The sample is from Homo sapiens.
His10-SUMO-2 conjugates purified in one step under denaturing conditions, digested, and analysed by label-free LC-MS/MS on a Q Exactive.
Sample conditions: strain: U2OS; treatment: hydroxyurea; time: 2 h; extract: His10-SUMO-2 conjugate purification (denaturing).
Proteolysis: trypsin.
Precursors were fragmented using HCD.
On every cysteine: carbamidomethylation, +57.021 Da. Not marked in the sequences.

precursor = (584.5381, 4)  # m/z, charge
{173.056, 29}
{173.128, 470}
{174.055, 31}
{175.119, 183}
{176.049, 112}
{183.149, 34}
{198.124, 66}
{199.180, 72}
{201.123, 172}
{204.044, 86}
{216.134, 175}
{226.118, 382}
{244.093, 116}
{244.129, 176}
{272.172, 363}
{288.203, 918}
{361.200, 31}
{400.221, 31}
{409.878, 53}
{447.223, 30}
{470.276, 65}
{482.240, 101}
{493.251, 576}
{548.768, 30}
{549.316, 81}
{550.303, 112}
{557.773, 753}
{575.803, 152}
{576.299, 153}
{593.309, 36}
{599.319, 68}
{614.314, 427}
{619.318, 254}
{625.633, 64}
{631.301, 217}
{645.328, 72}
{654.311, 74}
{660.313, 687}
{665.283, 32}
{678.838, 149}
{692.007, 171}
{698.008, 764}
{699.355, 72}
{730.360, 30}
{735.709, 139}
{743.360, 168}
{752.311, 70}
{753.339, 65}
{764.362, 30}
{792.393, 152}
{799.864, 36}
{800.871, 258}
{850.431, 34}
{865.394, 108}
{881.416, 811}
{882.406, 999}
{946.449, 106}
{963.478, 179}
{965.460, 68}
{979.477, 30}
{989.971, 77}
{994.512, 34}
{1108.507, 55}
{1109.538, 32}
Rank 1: (+43.01)-SILSKYDEELEGERPHSFR (prob. 0.99)
PTMs: carbamylation on the N-terminus
Elemental formula: C101H155N29O35
Theoretical neutral mass: 2334.1240 Da
Mass error: -0.3 ppm
Intensity explained: 59%
Bonds covered: 13 of 18
From protein: U4/U6.U5 tri-snRNP-associated protein 1 (SART1, O43290)
Protein positions: 332-350
Taxon: Homo sapiens
Neutral mass: 2334.123 Da
Order taken from the database: G12-E13, R14-F18
Annotated peaks:
173.128 → int LS-CO
175.119 → y1
201.123 → int LS
216.134 → a2
226.118 → b2-H2O
244.129 → b2
400.221 → y6²⁺
409.878 → y10³⁺
493.251 → y8²⁺
548.768 → y9-H2O²⁺
557.773 → y9²⁺
614.314 → y10²⁺
631.301 → y15³⁺
660.313 → y16³⁺
678.838 → y11²⁺
698.008 → y17³⁺
735.709 → y18³⁺
743.360 → y12²⁺
800.871 → y13²⁺
850.431 → b7
882.406 → y14²⁺
946.449 → y15²⁺
979.477 → b8
989.971 → y16²⁺
1108.507 → b9